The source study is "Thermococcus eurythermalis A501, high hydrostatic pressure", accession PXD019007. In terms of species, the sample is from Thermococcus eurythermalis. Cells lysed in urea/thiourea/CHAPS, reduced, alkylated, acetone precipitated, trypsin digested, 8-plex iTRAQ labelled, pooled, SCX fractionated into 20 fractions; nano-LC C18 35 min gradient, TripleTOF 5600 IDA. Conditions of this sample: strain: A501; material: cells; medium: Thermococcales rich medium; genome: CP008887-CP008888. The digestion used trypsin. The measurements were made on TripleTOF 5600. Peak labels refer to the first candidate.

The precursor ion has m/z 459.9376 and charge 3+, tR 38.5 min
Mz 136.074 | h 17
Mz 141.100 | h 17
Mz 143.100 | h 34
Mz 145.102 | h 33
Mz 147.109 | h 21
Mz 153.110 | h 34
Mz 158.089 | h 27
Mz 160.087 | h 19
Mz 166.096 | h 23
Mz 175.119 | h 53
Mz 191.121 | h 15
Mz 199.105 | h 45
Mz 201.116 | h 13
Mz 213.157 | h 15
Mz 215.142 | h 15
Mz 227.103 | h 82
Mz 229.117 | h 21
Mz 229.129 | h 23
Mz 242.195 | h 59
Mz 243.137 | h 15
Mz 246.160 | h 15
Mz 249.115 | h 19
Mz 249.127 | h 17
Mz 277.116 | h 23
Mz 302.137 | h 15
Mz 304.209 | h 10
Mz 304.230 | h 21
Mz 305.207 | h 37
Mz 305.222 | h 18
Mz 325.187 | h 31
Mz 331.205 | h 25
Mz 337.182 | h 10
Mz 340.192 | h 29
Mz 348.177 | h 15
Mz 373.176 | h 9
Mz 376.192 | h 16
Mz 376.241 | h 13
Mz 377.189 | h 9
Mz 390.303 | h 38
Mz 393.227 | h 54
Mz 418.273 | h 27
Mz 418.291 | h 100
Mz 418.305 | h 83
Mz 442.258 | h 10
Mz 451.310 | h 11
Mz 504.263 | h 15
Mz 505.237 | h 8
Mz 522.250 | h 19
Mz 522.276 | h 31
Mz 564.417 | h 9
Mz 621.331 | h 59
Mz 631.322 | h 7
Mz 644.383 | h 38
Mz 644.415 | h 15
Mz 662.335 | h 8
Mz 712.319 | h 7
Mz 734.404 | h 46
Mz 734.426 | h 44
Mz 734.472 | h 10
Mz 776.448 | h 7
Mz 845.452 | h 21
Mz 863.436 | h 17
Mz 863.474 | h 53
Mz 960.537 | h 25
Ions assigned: y_1 (175.119) | y_2 (246.160) | y_3 (393.227) | y_4 (522.276) | y_5 (621.331) | y_6 (734.426) | y_7 (863.474) | y_8 (960.537) | b_1 (418.291) | b_3 (644.383) | y_2-NH3 (229.129) | y_3-NH3 (376.192) | y_4-H2O (504.263) | y_4-NH3 (505.237) | y_7-H2O (845.452) | a_1 (390.303) | internal-PEL (340.192)
Possible peptides:
1. [+304.2054]-IPELVEFAR | near certain, 99%
Modifications: an iTRAQ 8-plex tag on the N-terminus
Calculated mass: 1376.7971 Da
Share of listed intensity explained: 37%
Backbone bonds with an ion: 8 of 8
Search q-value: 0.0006
Protein match: Protein-L-isoaspartate O-methyltransferase (pcm, A0A097QWP4)
Location: 109-117
Taxon: Thermococcus eurythermalis
Residues whose order the peaks leave open: none